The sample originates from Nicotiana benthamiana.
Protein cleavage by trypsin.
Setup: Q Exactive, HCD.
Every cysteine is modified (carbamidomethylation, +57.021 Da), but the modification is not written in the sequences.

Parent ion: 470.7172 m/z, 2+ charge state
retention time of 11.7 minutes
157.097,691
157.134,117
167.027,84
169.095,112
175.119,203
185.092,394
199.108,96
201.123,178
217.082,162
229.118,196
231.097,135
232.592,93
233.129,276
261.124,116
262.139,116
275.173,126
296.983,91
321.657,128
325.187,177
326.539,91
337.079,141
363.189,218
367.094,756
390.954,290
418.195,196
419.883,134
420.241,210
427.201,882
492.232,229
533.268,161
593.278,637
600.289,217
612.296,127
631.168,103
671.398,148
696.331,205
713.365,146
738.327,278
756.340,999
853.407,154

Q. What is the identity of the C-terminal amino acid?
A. K (lysine).

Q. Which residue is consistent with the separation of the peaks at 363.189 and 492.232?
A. The separation is 129.043, consistent with glutamate (E) at residue mass 129.043.

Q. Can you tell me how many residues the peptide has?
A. The peptide has 8 residues.

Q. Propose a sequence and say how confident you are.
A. {"SPYTETDK": "very strong"}

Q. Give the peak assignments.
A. [(756.340, "y6"), (427.201, "y7^2"), (157.097, "a2"), (593.278, "y5"), (185.092, "b2"), (738.327, "y6-H2O"), (233.129, "int(PY-CO)"), (492.232, "y4"), (363.189, "y3"), (418.195, "y7-H2O^2"), (217.082, "int(TD)"), (231.097, "int(TE)"), (261.124, "int(PY)"), (262.139, "y2")]

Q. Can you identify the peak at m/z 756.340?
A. Ion: y6. m/z: 756.340. Corresponds to the last 6 residues (YTETDK), charge 1+.

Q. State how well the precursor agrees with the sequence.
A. The error is +1.4 ppm relative to the theoretical m/z of 470.7165.